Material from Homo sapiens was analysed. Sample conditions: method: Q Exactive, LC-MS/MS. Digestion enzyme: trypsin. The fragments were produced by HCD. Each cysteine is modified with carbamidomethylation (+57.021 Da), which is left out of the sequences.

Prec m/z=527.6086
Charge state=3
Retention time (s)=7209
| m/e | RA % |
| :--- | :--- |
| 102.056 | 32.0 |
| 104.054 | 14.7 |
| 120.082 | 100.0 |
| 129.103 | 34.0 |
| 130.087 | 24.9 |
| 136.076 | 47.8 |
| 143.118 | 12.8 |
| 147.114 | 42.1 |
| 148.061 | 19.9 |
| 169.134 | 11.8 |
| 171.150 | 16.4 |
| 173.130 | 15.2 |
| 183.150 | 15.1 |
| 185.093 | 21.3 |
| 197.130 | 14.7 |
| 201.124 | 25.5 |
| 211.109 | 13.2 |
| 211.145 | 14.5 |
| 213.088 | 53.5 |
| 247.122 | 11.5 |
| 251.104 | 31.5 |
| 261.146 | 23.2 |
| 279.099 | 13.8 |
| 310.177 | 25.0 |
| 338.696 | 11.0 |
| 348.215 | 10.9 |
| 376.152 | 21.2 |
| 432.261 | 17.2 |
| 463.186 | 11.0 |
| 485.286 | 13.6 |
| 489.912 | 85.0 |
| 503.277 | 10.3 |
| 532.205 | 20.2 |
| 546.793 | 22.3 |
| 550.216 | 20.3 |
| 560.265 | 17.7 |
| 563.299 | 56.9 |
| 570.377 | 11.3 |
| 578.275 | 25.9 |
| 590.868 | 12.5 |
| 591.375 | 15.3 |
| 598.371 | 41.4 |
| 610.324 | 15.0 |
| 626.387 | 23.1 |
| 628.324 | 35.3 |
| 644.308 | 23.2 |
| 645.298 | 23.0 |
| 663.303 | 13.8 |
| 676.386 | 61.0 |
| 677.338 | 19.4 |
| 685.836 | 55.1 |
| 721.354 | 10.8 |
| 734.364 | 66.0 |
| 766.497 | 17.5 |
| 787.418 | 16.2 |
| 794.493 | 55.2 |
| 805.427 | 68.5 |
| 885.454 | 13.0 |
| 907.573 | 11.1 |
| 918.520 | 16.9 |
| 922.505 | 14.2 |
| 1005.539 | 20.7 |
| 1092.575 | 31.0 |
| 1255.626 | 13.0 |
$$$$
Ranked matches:
* LPDYSSIEIMREK	0.99
Monoisotopic mass: 1579.7916 Da
Precursor mass error: +7.8 ppm
Intensity explained: 63%
From protein: E3 ubiquitin-protein ligase TRIP12 (TRIP12, Q14669)
Taxon: Homo sapiens
Measured neutral mass: 1579.804 Da
What each peak is: 489.91 [y12+++] | 805.43 [y6] | 734.36 [y12++] | 676.39 [y5] | 563.30 [y4] | 685.84 [y11++] | 213.09 [int. PD] | 136.08 [Imm-Y] | 147.11 [y1] | 628.32 [y10++] | 129.10 [y1-H2O] | 102.06 [Imm-E] | 251.10 [int. YS] | 1092.58 [y9] | 201.12 [int. SI] | 130.09 [y1-NH3] | 645.30 [b6-H2O] | 546.79 [y9++] | 185.09 [int. PD-CO] | 376.15 [int. PDY] | 1005.54 [y8] | 550.22 [int. PDYSS] | 432.26 [y3] | 918.52 [y7] | 787.42 [y6-H2O] | 173.13 [int. SI-CO] | 183.15 [a2] | 104.05 [Imm-M] | 211.15 [b2] | 279.10 [int. DY] | 663.30 [b6] | 1255.63 [y10] | 463.19 [int. PDYS] | 338.70 [y5++] | 503.28 [y8++]